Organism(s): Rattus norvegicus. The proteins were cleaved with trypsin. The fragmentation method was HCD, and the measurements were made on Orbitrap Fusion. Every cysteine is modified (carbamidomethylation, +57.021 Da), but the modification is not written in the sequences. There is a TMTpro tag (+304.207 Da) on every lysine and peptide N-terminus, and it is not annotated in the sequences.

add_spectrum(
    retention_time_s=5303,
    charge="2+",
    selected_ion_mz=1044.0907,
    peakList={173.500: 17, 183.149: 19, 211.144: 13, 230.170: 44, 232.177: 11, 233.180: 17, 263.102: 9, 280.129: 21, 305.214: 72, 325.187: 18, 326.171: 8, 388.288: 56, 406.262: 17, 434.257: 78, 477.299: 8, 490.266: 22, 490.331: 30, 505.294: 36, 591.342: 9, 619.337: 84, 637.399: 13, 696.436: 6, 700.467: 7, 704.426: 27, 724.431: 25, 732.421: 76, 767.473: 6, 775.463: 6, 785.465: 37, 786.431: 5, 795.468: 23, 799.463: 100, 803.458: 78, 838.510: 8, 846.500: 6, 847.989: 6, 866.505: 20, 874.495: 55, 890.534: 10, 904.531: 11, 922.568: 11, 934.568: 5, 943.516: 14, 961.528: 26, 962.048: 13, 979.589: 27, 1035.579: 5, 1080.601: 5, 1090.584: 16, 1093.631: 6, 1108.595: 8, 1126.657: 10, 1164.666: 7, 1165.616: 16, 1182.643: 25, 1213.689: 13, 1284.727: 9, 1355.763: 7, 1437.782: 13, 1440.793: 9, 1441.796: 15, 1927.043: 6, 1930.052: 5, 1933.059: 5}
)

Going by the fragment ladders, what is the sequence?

Taking the precursor at m/z 1044.0907 with its charge of 2+, we get a neutral mass of 2086.167 Da.

y series from the C-terminal end, starting value H2O + H+ (19.018):
y2 280.129: +261.111 = possibly F + N
y4 490.266: +210.137 = possibly L/I + P
y5 922.568: +432.302 = K(+304.21)
y6 979.589: +57.021 = G
y7 1126.657: +147.068 = F
y8 1213.689: +87.032 = S
y9 1284.727: +71.038 = A
y10 1355.763: +71.036 = A
Whole peptide (MH+) minus the last y ion: 731.41 = a gap, left open

Beginning at a proton (1.007), read the b ions from the N-terminus:
b1 434.257: +433.250 = E with the terminal +304.21
b2 505.294: +71.037 = A
b3 619.337: +114.043 = N
b4 732.421: +113.084 = L/I
b5 803.458: +71.037 = A
b6 874.495: +71.037 = A
b7 961.528: +87.033 = S
b8 1108.595: +147.067 = F
b9 1165.616: +57.021 = G

Putting the steps together: EANLAASFGK[210.137][261.111]. This is not a full sequence. Any L could be I.

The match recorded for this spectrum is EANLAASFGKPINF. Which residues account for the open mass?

Gap 210.137 -> PI (210.137)
Gap 261.111 -> NF (261.111)
The whole peptide comes to 2086.171 Da, against 2086.167 measured.

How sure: 99%
Interpreted peaks: 799.463 -> b10++; 619.337 -> b3; 803.458 -> b5; 434.257 -> b1; 732.421 -> b4; 305.214 -> intact tag; 874.495 -> b6; 505.294 -> b2; 490.331 -> int. GK; 979.589 -> y6; 704.426 -> a4; 961.528 -> b7; 724.431 -> int. SFGK; 490.266 -> y4; 280.129 -> y2; 183.149 -> int. PI-CO; 325.187 -> int. PIN; 406.262 -> a1; 1165.616 -> b9; 1090.584 -> b8-H2O; 943.516 -> b7-H2O; 637.399 -> int. FGK; 211.144 -> int. PI; 1213.689 -> y8; 922.568 -> y5; 904.531 -> b12++; 1126.657 -> y7; 263.102 -> y2-NH3; 1284.727 -> y9; 591.342 -> a3; 477.299 -> a2; 1108.595 -> b8; 700.467 -> int. GKPI; 1355.763 -> y10; 847.989 -> b11++; 775.463 -> a5; 846.500 -> a6; 1035.579 -> parent-NH3++; 1080.601 -> a8; 786.431 -> b5-NH3